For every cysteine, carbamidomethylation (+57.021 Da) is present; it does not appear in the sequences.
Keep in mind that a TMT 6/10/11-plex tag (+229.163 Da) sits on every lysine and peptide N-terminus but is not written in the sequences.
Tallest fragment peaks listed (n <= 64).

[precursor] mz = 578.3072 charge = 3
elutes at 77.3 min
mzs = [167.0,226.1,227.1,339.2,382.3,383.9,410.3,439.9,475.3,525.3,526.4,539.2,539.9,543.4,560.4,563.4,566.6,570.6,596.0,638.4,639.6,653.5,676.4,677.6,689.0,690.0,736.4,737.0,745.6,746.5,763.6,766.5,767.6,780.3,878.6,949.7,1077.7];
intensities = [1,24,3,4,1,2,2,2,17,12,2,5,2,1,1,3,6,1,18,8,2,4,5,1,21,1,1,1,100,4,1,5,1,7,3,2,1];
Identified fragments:
563.4	b3+
676.4	b4+
878.6	b6+
949.7	b7+
475.3	b7++
1077.7	b8+
539.2	b8++
596.0	b9++
653.5	b10++
689.0	b11++
745.6	b12++
780.3	b13++
226.1	y2-H2O+
339.2	y3-H2O+
410.3	y4-H2O+
525.3	y5-H2O+
638.4	y6-H2O+
766.5	y7-H2O+
526.4	y5-H2O+ iso1
677.6	b4+ iso1
767.6	y7-H2O+ iso1
Candidate: GEFLSDAQLDALS[Dehydrated]R
Estimated confidence: high, 90%
Mods: dehydration on S13; Molecular formula: C73[13C]4H122N19[15N]O25; Theoretical neutral mass: 1731.8995 Da; Precursor mass error: +0.2 ppm; Backbone bonds with an ion: 10 of 13; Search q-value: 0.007; Precursor neutral mass: 1731.900 Da

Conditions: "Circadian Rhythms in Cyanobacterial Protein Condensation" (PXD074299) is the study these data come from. The sample under study is from Synechococcus elongatus PCC 7942 = FACHB-805. For digestion, trypsin was used. MS2 spectra: CID, acquired on Orbitrap Fusion Lumos. Expect fragment mass errors of up to 0.5 m/z.